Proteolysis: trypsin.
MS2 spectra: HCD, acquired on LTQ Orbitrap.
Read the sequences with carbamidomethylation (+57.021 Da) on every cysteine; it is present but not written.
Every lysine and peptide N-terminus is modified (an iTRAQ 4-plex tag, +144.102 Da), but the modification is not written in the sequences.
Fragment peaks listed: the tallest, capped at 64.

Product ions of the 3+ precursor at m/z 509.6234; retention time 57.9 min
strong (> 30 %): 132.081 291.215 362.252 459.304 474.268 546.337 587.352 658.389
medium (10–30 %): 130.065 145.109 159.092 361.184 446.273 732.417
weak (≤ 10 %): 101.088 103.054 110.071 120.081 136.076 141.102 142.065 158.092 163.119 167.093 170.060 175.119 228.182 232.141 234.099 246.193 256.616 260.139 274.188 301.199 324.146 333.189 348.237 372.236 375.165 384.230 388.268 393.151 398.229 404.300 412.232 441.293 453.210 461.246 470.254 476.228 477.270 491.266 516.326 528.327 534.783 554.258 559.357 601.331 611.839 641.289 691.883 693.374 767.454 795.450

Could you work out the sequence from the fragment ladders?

Neutral mass 1525.848 Da (precursor m/z 509.6234, 3+).

Series: y; read from: C-terminus; start: water plus a proton (19.018):
y1 291.215: +272.197 = K(+144.10)
y2 362.252: +71.037 = A
y3 459.304: +97.052 = P
y4 546.337: +87.033 = S
y5 732.417: +186.080 = W
Delta (MH+ - last y): 794.44 = a gap of unknown composition

The b-ion series, read from the N-terminus, with a start of 1.007 (one proton):
b1 232.141: +231.134 = S with the terminal +144.10
b2 361.184: +129.043 = E
b3 474.268: +113.084 = L/I
b4 587.352: +113.084 = L/I
b5 658.389: +71.037 = A
b6 795.450: +137.061 = H

Sequence matched: SEILAHWSPAK (theoretical mass 1525.850 Da). These steps cannot tell L from I.

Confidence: very strong, 99%
Assigned peaks:
110.071: imm(H)
145.109: whole tag
159.092: imm(W)
232.141: b1
274.188: y1-NH3
291.215: y1
324.146: HW internal
333.189: a2
361.184: b2
362.252: y2
398.229: b6++
441.293: y3-H2O
446.273: a3
459.304: y3
474.268: b3
491.266: b7++
528.327: y4-H2O
534.783: b8++
546.337: y4
559.357: a4
587.352: b4
658.389: b5
732.417: y5
767.454: a6
795.450: b6